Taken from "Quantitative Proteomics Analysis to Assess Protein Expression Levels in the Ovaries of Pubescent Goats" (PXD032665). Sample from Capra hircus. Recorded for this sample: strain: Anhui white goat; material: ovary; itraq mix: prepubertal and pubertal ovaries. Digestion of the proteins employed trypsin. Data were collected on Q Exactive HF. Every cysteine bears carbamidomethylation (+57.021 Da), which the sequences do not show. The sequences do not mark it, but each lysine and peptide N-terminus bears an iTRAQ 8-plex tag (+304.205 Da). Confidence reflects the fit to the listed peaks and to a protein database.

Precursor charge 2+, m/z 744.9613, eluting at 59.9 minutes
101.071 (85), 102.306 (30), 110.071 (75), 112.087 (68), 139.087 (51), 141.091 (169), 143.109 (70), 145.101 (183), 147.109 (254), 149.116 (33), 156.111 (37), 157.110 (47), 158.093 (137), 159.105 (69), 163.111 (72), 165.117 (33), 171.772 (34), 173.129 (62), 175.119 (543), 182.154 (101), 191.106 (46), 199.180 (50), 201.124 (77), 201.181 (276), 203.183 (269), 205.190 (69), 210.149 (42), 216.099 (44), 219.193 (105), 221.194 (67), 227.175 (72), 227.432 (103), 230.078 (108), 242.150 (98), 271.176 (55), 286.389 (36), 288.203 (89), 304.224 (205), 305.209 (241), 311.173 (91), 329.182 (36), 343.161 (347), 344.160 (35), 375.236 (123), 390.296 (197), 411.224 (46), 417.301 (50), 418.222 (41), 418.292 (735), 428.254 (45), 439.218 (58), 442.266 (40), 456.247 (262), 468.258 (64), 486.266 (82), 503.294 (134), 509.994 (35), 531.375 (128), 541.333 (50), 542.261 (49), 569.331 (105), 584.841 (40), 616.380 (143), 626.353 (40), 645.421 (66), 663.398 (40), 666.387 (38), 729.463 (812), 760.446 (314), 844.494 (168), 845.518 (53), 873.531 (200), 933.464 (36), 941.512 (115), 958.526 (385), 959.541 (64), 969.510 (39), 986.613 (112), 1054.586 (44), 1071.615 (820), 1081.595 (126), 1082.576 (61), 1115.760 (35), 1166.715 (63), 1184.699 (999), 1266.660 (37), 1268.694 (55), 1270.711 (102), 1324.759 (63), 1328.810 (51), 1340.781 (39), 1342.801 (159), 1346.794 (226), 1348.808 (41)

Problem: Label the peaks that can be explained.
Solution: {"Q immonium": 101.07, "R-NH3 immonium": 112.09, "y1-H2O": 157.11, "y1-NH3": 158.09, "internal-SL-CO": 173.13, "y1": 175.12, "internal-LL-CO": 199.18, "internal-SL": 201.12, "internal-QS": 216.10, "internal-LL": 227.18, "internal-ND": 230.08, "internal-LQ": 242.15, "y2-NH3": 271.18, "y2": 288.20, "internal-LQS-H2O": 311.17, "internal-LQS": 329.18, "internal-IND": 343.16, "y3": 375.24, "a1": 390.30, "b1": 418.29, "internal-LLQS": 442.27, "internal-INDL": 456.25, "y4-NH3": 486.27, "y4": 503.29, "b2": 531.38, "y5": 616.38, "b3": 645.42, "y6": 729.46, "b4": 760.45, "y7": 844.49, "b5": 873.53, "y8-NH3": 941.51, "y8": 958.53, "b6": 986.61, "y9-NH3": 1054.59, "y9": 1071.62, "b8-NH3": 1184.70}

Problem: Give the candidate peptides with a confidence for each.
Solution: IINDLLQSLR
Estimated probability: 90%
Close rivals: none close

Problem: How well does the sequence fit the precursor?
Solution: Error in ppm: +6.9 (calculated m/z 744.9562).

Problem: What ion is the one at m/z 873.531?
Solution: m/z: 873.531 | Ion: b5 | Description: the first 5 residues (IINDL), charge 1+

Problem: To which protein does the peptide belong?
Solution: Far upstream element-binding protein 2 (KHSRP, A0A452GAP9), residues 388 to 397; number of other genes with the same peptide: 1.

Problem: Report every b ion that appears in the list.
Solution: b1, b2, b3, b4, b5 and b6.